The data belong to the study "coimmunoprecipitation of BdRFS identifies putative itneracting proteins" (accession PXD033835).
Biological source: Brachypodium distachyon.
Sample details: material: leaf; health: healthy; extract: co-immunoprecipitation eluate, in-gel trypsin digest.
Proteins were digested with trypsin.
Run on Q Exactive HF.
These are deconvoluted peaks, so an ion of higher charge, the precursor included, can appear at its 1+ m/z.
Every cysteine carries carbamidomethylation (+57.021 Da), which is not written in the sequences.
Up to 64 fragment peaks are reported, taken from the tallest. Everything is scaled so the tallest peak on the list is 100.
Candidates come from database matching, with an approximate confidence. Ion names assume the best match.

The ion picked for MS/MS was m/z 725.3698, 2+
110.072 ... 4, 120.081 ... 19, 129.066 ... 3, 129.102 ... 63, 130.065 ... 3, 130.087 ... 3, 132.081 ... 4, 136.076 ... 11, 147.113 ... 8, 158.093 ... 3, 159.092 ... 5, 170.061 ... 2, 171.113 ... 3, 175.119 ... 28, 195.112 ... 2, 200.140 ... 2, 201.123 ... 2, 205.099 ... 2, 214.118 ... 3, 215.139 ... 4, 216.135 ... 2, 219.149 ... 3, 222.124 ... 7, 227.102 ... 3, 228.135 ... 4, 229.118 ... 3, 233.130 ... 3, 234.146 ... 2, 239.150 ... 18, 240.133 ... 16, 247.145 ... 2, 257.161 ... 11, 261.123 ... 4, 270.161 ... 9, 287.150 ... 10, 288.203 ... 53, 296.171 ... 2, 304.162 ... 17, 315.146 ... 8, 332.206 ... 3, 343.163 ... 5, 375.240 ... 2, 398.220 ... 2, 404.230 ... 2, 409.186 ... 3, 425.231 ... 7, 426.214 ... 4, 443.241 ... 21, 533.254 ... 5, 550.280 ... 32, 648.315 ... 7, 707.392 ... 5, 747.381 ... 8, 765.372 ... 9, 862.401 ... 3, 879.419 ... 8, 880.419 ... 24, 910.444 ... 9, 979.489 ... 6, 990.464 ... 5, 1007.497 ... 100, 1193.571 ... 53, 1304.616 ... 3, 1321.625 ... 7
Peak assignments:
ion	m/z
y1 +R	175.119
y2 +L	288.203
y5 +MND	648.315
y6 +V	747.381
y7 +Y	910.444
y8 +P	1007.497
y9 +W	1193.571
y10 +Q	1321.625
b2 +KQ	257.161
b3 +W	443.241
y1-NH3	158.093
y8-NH3	990.464
y10-NH3	1304.616
b2-H2O	239.150
b2-NH3	240.133
b3-H2O	425.231
b3-NH3	426.214
internal-DL-CO	201.123
internal-DL	229.118
internal-PY-CO	233.130
internal-PY	261.123
internal-QW-CO	287.150
internal-QW	315.146
internal-NDL	343.163
immonium Y	136.076
immonium W	159.092
Top candidate: KQWPYVMNDLR 0.99
Theoretical neutral mass: 1448.7235 Da
Backbone bonds with an ion: 8 of 10
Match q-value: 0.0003
Organism: Brachypodium distachyon
Observed mass: 1448.725 Da